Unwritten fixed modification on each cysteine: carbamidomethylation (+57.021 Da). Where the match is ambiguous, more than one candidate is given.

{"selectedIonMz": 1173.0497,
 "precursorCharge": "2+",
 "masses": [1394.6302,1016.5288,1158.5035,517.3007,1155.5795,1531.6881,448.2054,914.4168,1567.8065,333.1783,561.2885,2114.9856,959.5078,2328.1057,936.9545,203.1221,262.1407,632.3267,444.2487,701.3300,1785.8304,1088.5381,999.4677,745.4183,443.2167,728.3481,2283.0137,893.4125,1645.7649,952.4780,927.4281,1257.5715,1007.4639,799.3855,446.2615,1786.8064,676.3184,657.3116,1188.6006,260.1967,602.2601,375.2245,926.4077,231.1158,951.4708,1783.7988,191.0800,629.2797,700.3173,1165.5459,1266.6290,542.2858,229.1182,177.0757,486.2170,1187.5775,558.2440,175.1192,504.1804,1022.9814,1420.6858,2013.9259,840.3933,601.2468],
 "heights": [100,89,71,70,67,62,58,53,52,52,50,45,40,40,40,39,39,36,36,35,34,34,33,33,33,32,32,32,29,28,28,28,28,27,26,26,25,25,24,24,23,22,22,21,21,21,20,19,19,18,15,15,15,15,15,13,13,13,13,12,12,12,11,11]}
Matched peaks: 203.1221 (a2+), 231.1158 (b2+), 262.1407 (y2+), 333.1783 (y3+), 448.2054 (y4+), 561.2885 (y5+), 602.2601 (b7+), 629.2797 (y11++), 676.3184 (y6+), 701.3300 (b8+), 926.4077 (y8+), 951.4708 (b10+), 1088.5381 (b11+), 1158.5035 (y10+), 1257.5715 (y11+), 1394.6302 (y12+), 1531.6881 (y13+), 2114.9856 (y20+)
Top hit: MVAGDGAVLHHVTMSYDIDADK (99%)
Theoretical neutral mass: 2344.0828 Da; Precursor mass error: +0.9 ppm; Share of listed intensity explained: 36%; Cleavages seen: 13 of 21; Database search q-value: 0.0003; Protein match: Octanoyltransferase LipM (lipM, A0ABY3YV98); Protein's organism: Streptomyces rimosus; Observed mass: 2344.085 Da; Residues whose order the peaks leave open: M1-V2, A3-A7, T13-M14, S15-Y16, D21-K22

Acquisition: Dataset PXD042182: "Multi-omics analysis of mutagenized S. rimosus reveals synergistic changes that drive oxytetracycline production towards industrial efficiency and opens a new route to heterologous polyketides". Biological source: Streptomyces rimosus subsp. rimosus. Sample details: material: cells. The digest was prepared with trypsin. Tandem mass spectra were obtained on Q Exactive HF. The peak lists were processed by MaxQuant, which moves fragments of known charge to their 1+ m/z.